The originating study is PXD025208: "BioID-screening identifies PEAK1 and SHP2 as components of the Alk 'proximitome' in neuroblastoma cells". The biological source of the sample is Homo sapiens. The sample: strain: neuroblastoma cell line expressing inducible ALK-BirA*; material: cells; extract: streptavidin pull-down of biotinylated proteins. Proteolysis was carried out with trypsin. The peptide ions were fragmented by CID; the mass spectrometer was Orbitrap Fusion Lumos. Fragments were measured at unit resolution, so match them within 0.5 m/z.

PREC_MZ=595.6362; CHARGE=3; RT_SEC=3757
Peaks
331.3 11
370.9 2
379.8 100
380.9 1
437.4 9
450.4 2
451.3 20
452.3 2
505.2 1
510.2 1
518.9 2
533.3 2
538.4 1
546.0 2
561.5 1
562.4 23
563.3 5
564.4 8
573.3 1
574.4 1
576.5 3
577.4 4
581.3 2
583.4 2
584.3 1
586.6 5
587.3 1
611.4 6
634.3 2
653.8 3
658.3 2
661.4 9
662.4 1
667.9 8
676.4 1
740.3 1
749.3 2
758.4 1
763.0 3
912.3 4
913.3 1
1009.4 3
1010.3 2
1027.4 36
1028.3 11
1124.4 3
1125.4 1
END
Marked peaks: y1 +K[+304.2071] 451.3 | y2 +I 564.4 | y3 +P 661.4 | y3++ 331.3 | y4++ +P 379.8 | y5++ +D 437.4 | y7++ +DY 576.5 | y10++ +EDE 763.0 | b7 912.3 | b8 +D 1027.4 | b9 +P 1124.4 | b9++ 562.4 | b10++ +P 611.4 | b11++ +I 667.9 | b8-H2O 1009.4 | y1 M+1 452.3 | y3 M+1 662.4 | b7 M+1 913.3 | b8-H2O M+1 1010.3 | b8 M+1 1028.3 | b9 M+1 1125.4
Peptide call: FIEDEDYDPPIK[+304.2071] (confidence 99%)
Modified residues: a TMTpro tag on K12
Molecular formula: C76[13C]7H122N14[15N]2O27
Share of listed intensity explained: 84%
Cleavages seen: 7 of 11
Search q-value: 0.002
Taxon: Homo sapiens
Order taken from the database: F1-I2, E3-E5, D6-Y7